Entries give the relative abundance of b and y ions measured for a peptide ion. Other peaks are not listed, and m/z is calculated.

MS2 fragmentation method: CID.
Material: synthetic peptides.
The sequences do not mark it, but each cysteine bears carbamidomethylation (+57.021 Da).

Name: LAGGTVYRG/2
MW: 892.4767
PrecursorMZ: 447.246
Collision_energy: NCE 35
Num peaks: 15
185.128 38 b2
242.150 2 b3
299.171 7 b4
326.674 2 y6++
355.185 2 y7++
390.704 5 y8++
395.204 24 y3
400.219 11 b5
409.730 15 b8++
494.272 17 y4
499.287 7 b6
595.320 8 y5
652.341 8 y6
709.363 100 y7
780.400 8 y8

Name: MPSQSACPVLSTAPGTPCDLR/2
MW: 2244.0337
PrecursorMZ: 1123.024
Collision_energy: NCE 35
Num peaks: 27
602.260 2 b6
660.313 23 y5
761.361 3 y6
762.291 6 b7
818.383 4 y7
901.432 1 y17++
915.435 100 y8
958.412 7 b9
965.461 1 y18++
986.472 19 y9
1008.977 3 y19++
1057.504 4 y20++
1071.496 12 b10
1087.520 15 y10
1158.528 3 b11
1174.552 31 y11
1259.576 4 b12
1287.636 18 y12
1330.613 28 b13
1386.705 2 y13
1483.757 40 y14
1484.687 12 b15
1585.735 12 b16
1643.788 11 y15
1714.825 4 y16
1801.857 4 y17
1957.845 5 b19

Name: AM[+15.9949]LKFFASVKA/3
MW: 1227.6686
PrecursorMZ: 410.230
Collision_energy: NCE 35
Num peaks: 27
159.113 3 y3++
202.629 21 y4++
218.150 15 y2
219.080 24 b2
230.633 2 b4++
238.147 11 y5++
304.167 8 b5++
311.682 11 y6++
317.218 18 y3
332.164 21 b3
377.701 39 b6++
385.216 5 y7++
404.250 85 y4
449.263 21 y8++
456.736 3 b8++
460.259 8 b4
475.287 85 y5
505.805 100 y9++
506.270 95 b9++
570.318 19 b10++
579.323 45 y10++
607.327 26 b5
622.356 8 y6
754.396 15 b6
769.424 6 y7
825.433 3 b7
1011.533 3 b9

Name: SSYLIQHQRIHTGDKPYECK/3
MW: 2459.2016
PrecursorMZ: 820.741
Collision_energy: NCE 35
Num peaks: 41
307.143 35 y2
338.135 15 b3
348.655 15 y5++
415.214 10 b7++
436.186 20 y3
451.219 20 b4
470.216 5 y7++
479.243 10 b8++
549.250 20 y9++
557.294 50 b9++
564.303 40 b5
599.249 10 y4
613.836 15 b10++
617.780 15 y10++
674.322 100 y11++
682.365 45 b11++
692.361 25 b6
696.302 75 y5
732.889 30 b12++
752.372 25 y12++
761.400 10 b13++
824.397 20 y6
882.961 45 b15++
884.931 50 y14++
931.487 50 b16++
948.960 55 y15++
957.479 25 b8
996.445 45 y8
1005.502 70 y16++
1013.019 15 b17++
1062.044 20 y17++
1077.540 100 b18++
1097.493 35 y9
1113.580 5 b9
1143.576 25 y18++
1157.555 30 b19++
1187.092 5 y19++
1226.664 15 b10
1234.552 15 y10
1363.723 5 b11
1636.819 15 b14

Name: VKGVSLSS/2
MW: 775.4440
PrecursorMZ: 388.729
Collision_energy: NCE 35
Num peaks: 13
193.082 60 y2
228.171 30 b2
285.192 12 b3
306.166 6 y3
336.208 33 b7++
339.195 6 y7++
384.261 2 b4
393.198 35 y4
471.293 10 b5
549.288 43 y6
584.377 87 b6
671.409 100 b7
677.383 14 y7

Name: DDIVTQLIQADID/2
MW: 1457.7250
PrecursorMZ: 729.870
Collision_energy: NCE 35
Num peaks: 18
247.129 6 y2
344.145 17 b3
362.156 3 y3
433.193 11 y4
443.214 32 b4
544.261 16 b5
561.251 79 y5
672.320 34 b6
674.336 52 y6
785.404 39 b7
787.420 54 y7
898.488 100 b8
915.478 16 y8
1016.526 67 y9
1026.547 17 b9
1097.584 21 b10
1115.594 7 y10
1212.611 47 b11

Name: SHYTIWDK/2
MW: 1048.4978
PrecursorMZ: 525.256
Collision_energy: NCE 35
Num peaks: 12
225.098 46 b2
262.140 5 y2
388.162 18 b3
448.219 9 y3
481.740 21 y7++
489.209 4 b4
561.303 5 y4
602.293 4 b5
662.351 29 y5
788.373 4 b6
825.414 100 y6
903.400 10 b7